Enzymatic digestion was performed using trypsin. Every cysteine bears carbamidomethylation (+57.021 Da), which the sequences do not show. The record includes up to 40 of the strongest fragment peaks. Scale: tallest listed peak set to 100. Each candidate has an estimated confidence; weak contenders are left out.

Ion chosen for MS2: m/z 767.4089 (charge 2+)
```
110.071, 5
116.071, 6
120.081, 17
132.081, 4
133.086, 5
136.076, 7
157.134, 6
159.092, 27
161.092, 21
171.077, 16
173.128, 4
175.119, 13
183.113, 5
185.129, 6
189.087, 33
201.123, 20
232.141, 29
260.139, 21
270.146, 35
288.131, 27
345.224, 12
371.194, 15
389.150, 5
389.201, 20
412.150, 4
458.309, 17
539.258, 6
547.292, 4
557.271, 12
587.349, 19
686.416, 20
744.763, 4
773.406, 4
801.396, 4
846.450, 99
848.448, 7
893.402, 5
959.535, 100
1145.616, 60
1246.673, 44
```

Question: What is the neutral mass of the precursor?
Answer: Result 1532.803 Da; calc: (m/z − 1.00728) × 2.

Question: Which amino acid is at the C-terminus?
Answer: Arginine, written R.

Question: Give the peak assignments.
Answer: y1 +R (175.119), y2 +G (232.141), y3 +L (345.224), y4 +L (458.309), y5 +E (587.349), y6 +V (686.416), y7 +C (846.450), y8 +L (959.535), y9 +W (1145.616), y10 +T (1246.673), b2 +TS (189.087), b4 +VT (389.201), b2-18 (171.077), b3-18 (270.146), b4-18 (371.194), b5-18 (557.271), a2 (161.092), int. VT-28 (173.128), int. VT-18 (183.113), int. VT (201.123), int. CVE (389.150), imm(W) (159.092)

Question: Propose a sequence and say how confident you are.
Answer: TSVTWLCVELLGR - 99%

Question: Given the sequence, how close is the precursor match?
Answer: Calculated m/z 767.4083 implies an error of +0.7 ppm.

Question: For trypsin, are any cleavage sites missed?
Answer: There are none.

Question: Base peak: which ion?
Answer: At m/z 959.535: y8, corresponding to the last 8 residues (LCVELLGR), charge 1+.

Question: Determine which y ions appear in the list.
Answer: y1, y2, y3, y4, y5, y6, y7, y8, y9 and y10.